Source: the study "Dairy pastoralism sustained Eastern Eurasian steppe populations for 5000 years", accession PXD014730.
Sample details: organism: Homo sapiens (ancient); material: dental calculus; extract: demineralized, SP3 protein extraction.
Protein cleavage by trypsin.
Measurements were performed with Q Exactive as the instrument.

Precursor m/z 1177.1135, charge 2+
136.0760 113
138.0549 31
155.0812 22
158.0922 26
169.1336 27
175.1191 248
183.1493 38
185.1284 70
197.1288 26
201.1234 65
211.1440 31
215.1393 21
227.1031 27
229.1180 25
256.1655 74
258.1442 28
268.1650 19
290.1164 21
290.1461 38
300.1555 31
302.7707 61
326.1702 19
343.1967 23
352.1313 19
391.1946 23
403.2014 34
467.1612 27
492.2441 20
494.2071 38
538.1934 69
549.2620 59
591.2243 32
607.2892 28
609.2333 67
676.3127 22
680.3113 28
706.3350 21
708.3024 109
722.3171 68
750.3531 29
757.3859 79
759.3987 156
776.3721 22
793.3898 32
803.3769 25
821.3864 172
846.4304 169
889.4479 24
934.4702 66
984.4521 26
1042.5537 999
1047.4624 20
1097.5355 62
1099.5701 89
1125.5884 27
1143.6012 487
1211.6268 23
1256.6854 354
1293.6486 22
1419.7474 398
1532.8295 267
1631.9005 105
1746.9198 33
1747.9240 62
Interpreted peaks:
* 175.12 = y1
* 290.15 = y2
* 391.19 = y3
* 492.24 = y4
* 549.26 = y5
* 759.40 = y7
* 846.43 = y8
* 1042.55 = y10
* 1143.60 = y11
* 1256.69 = y12
* 1419.75 = y13
* 1532.83 = y14
* 1631.90 = y15
* 1746.92 = y16
* 185.13 = b2
* 403.20 = b4
* 607.29 = b6
* 722.32 = b7
* 821.39 = b8
* 934.47 = b9
* 1097.54 = b10
* 158.09 = y1-NH3
* 1125.59 = y11-H2O
* 803.38 = b8-H2O
* 1293.65 = b12-H2O
* 793.39 = a8
* 169.13 = PV-CO internal
* 183.15 = PI-CO internal
* 197.13 = PV internal
* 211.14 = PI internal
* 215.14 = LT internal
* 268.17 = PIG internal
* 290.12 = ASM internal
* 136.08 = immonium Y
* 1747.92 = y16 M+1
Call: IASMGFDVLYLTPVSPIGTTN(deam)R - 99%
Mods: deamidation on N21 | Formula: C106H169N25O33S | Theoretical neutral mass: 2352.2035 Da | Precursor error: +3.8 ppm | Matched intensity: 79% | Bond coverage: 16 of 21 | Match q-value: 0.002 | Observed mass: 2352.212 Da | Stretches of unproven order: I1-A2, S3-M4, G5-F6, P13-V14, P16-I17